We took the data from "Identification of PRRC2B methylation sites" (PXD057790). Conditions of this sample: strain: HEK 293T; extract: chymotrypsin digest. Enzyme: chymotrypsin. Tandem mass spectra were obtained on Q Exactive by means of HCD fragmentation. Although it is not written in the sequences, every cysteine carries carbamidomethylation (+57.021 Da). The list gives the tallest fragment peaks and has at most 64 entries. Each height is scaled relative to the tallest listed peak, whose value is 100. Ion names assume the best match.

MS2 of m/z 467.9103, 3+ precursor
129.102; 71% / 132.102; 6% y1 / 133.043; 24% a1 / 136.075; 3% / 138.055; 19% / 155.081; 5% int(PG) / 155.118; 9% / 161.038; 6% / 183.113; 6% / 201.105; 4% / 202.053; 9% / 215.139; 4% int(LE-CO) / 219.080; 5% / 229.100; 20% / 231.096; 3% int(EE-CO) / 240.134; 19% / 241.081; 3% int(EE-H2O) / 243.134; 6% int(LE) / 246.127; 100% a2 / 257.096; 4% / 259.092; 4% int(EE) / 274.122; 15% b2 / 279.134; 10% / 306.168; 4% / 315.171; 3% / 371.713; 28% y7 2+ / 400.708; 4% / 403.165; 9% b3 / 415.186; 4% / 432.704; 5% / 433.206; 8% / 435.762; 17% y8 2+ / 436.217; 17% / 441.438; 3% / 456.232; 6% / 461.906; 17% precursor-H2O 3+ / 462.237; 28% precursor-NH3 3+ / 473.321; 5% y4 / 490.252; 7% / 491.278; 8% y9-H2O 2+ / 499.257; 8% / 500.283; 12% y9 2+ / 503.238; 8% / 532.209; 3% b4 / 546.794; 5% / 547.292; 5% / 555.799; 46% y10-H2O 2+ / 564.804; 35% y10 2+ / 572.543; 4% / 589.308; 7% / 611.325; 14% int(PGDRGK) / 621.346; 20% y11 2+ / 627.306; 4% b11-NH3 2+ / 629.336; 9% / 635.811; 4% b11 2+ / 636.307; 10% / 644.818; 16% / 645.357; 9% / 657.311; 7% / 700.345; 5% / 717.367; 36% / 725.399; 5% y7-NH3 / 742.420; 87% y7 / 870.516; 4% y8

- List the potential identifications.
  CLEEKPGDRGKL 0.99

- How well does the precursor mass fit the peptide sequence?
  The error is +0.6 ppm, given a calculated m/z of 467.9100.

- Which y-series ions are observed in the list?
  y1, y4, y7, y8, y9, y10 and y11.

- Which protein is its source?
  Large ribosomal subunit protein uL2 (RPL8, P62917), residues 115 to 126.

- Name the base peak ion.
  m/z 246.127, ion a2, the first 2 residues (CL), charge 1+, minus CO.